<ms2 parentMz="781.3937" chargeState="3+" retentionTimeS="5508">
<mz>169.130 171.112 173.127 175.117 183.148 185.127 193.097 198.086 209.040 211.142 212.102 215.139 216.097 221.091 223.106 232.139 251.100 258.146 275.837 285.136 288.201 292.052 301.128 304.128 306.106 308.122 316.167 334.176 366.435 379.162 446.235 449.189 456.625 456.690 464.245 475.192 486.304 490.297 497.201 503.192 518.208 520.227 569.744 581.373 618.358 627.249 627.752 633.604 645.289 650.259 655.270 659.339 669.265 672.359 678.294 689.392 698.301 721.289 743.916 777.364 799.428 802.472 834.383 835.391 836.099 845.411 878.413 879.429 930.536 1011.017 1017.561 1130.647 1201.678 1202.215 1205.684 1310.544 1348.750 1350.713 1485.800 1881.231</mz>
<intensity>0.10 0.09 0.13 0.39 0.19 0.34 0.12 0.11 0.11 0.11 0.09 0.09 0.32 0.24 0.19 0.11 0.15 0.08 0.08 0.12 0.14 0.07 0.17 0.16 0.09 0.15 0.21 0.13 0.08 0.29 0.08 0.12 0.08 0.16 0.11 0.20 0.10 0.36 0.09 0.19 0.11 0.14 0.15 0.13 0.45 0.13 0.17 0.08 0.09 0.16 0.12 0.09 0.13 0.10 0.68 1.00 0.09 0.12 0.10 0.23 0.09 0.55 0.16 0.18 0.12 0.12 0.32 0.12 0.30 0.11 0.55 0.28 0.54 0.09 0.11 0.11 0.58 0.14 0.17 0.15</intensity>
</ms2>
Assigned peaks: y1 at 175.117, internal-GIS at 258.146, y2 at 288.201, b3-H2O at 304.128, internal-SYG at 308.122, internal-YGI at 334.176, b4 at 379.162, y4 at 490.297, y5 at 618.358, y6-NH3 at 672.359, y6 at 689.392, y7 at 802.472, y8 at 930.536, y18++ at 1011.017, y9 at 1017.561, y10 at 1130.647, y11 at 1201.678, y12 at 1348.750, y13 at 1485.800
Peptide candidates:
#1 ASYGISDYHFALSQLAQTTLR (confidence 0.99)
PTMs: none
Formula: C105H160N28O33
Calculated mass: 2341.1703 Da
Precursor error: -4.7 ppm
Cleavages seen: 14 of 20
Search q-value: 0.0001
Order not fixed by the main ion series: A1-Y3, I5-Y8

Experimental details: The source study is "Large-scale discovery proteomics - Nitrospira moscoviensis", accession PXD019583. Sampled organism(s): Nitrospira moscoviensis. Recorded for this sample: run type: fraction series; strain: M-1; genome: NZ_CP011801.1; material: cells; medium: NOB mineral salts medium with nitrite; setting: membrane bioreactor, steady state; extract: soluble protein fraction, high pH reversed-phase fractionated; fraction: high pH fraction 7. Peptides were generated by digestion with trypsin. Source instrument: Q Exactive.